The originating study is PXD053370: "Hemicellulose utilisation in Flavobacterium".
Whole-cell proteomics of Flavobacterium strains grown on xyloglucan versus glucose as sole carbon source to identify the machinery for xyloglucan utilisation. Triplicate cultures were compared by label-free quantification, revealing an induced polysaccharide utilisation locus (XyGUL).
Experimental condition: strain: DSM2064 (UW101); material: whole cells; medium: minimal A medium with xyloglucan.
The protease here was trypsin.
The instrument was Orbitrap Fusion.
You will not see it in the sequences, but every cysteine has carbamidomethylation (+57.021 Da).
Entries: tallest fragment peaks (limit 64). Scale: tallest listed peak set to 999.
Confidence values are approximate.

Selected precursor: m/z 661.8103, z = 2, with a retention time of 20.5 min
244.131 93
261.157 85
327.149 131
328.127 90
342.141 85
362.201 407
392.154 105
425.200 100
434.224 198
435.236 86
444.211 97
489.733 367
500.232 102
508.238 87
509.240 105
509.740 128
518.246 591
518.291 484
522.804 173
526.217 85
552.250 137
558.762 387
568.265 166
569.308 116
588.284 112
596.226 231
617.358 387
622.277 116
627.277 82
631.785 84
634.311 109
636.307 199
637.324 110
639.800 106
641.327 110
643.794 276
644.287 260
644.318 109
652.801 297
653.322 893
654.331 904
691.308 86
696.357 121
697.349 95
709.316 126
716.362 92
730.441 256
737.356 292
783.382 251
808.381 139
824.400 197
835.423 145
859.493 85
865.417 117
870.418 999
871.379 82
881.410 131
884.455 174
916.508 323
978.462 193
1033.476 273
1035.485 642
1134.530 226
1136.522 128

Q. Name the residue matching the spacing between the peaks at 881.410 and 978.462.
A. A difference of 97.052 is observed; it matches proline (P), residue mass 97.053.

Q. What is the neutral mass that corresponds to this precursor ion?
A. 1321.606 Da [(m/z − 1.00728) × 2].

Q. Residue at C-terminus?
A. Residue: arginine (R).

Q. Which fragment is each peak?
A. 327.149 is b3-H2O, 435.236 is y3, 489.733 is y9 2+, 509.240 is y10-H2O 2+, 509.740 is y10-H2O 2+ iso1, 518.246 is y10 2+, 636.307 is y5, 652.801 is prec-H2O 2+, 737.356 is y6, 881.410 is y8, 978.462 is y9, 1035.485 is y10, 1136.522 is y11

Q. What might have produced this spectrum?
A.
  WTGPGSTNSYPR - confident

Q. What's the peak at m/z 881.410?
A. The signal at m/z 881.410 is annotated y8: the last 8 residues (GSTNSYPR), charge 1+.

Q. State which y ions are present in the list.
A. y3, y5, y6, y8, y9, y10 and y11.

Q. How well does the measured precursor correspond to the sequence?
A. The calculated m/z comes out at 661.8098, for an error of +0.7 ppm.